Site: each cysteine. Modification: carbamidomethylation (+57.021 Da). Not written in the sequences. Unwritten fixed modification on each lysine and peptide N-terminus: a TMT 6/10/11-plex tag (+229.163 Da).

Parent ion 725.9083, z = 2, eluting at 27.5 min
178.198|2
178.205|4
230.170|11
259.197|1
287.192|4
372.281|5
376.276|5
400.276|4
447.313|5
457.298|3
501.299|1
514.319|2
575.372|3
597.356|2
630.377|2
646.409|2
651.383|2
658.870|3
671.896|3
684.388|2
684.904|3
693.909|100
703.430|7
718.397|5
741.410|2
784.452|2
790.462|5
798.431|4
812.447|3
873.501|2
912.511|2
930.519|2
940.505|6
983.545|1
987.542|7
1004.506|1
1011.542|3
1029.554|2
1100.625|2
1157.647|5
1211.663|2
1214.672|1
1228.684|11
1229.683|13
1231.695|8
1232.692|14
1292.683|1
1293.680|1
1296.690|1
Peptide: GLGGM(+15.99)SGAQAK (confident)
Mods: oxidation on M5; Elemental formula: C55[13C]8H109N15[15N]2O19S; Precursor error: +0.3 ppm; Matched intensity: 67%; Protein match: Urocanate hydratase (Uroc1, Q8VC12); Taxon: Mus musculus; Precursor neutral mass: 1449.802 Da; Peptide ends: one end was not made by the enzyme
Peak annotations:
* 376.276 = y1+
* 447.313 = y2+
* 575.372 = y3+
* 646.409 = y4+
* 703.430 = y5+
* 790.462 = y6+
* 287.192 = b1+
* 400.276 = b2+
* 457.298 = b3+
* 514.319 = b4+
* 1004.506 = b9+
* 873.501 = y7-CH4SO+
* 930.519 = y8-CH4SO+
* 987.542 = y9-CH4SO+
* 1100.625 = y10-CH4SO+
* 597.356 = b5-CH4SO+
* 684.388 = b6-CH4SO+
* 741.410 = b7-CH4SO+
* 812.447 = b8-CH4SO+
* 940.505 = b9-CH4SO+
* 1011.542 = b10-CH4SO+
* 259.197 = a1+
* 372.281 = a2+
* 693.909 = precursor-CH4SO++
* 230.170 = whole tag

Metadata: Organism(s): Mus musculus. Recorded for this sample: run type: fraction series; material: liver; genotype: Hlcs floxed; time: 24 h fasted; tmt mix: eGFP-injected control and iCre-injected Hlcs liver knockout; fraction: 4. The enzyme used for digestion was trypsin. The instrument in this experiment was Orbitrap Fusion Lumos; ions were fragmented by HCD.